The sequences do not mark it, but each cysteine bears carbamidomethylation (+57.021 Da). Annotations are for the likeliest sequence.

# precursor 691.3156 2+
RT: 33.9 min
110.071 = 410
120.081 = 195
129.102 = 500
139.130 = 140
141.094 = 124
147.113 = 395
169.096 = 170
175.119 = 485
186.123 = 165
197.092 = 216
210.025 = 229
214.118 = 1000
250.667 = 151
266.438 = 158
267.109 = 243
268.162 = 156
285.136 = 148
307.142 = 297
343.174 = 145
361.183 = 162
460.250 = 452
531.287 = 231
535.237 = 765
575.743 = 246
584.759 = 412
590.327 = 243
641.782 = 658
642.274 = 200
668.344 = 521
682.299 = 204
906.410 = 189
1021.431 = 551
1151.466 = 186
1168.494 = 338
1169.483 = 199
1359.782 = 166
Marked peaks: y1 +K at 147.113 | y2 +C at 307.142 | y4 +PM at 535.237 | y7 +ENK at 906.410 | y8 +D at 1021.431 | y9 +F at 1168.494 | y9++ at 584.759 | y10++ +N at 641.782 | b2 +VN at 214.118 | b3 +F at 361.183 | y1-H2O at 129.102 | y9-NH3 at 1151.466 | b2-NH3 at 197.092 | b3-H2O at 343.174 | a2 at 186.123 | precursor-H2O++ at 682.299 | F immonium at 120.081
Likeliest peptide: VNFDENKPMCK
Estimated probability: 0.99
Monoisotopic mass: 1380.6166 Da; Precursor error: +0.0 ppm; Residues the ladder does not order: E5-K7, P8-M9

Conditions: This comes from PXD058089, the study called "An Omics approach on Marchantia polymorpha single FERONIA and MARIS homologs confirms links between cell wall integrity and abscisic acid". The material is from Marchantia polymorpha. Sample details: run type: fraction series; material: thallus with rhizoids; pooled conditions: Tak-1, Tak-2, Mpfer-1, Mpmri-1; extract: strong cation exchange fractionation; fraction: SCX fraction 8. Protein digestion was performed with trypsin. Precursors were fragmented using HCD; instrument: Q Exactive Plus.